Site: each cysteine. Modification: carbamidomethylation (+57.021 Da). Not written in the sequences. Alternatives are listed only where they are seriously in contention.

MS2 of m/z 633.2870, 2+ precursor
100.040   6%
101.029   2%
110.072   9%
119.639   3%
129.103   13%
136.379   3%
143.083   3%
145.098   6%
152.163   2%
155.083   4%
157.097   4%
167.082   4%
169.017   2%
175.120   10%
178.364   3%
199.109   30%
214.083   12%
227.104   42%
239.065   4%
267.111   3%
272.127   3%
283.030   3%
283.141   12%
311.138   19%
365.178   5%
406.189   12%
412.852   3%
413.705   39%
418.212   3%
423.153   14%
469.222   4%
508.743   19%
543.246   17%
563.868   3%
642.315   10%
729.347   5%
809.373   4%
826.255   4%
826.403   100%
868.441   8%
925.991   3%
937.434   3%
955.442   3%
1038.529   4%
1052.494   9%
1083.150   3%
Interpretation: (+42.01)-GNPEPSVHCAR (very high, 99%)
PTMs: acetylation on the N-terminus; Elemental formula: C51H80N18O18S; Theoretical neutral mass: 1264.5619 Da; Mass error: -1.9 ppm; From protein: Intercellular adhesion molecule 5 (ICAM5, Q9UMF0); Species: Homo sapiens; Neutral mass: 1264.559 Da; Order taken from the database: C9-A10
Annotation:
ion	m/z
b1	100.040
immonium H	110.072
y1	175.120
int(PE-CO)	199.109
b2	214.083
int(PE)	227.104
a3	283.141
b3	311.138
y6++	365.178
y3	406.189
y7++	413.705
b4-NH3	423.153
y8-H2O++	469.222
y4	543.246
y5	642.315
y6	729.347
y7-NH3	809.373
y7	826.403
y8-H2O	937.434
y8	955.442
y9	1052.494

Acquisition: Taxon: Homo sapiens. Sample conditions: run type: fraction series; material: post-mortem brain tissue; clinical group: dementia; fraction: ERLIC fraction 06. enzyme=trypsin. These are HCD spectra.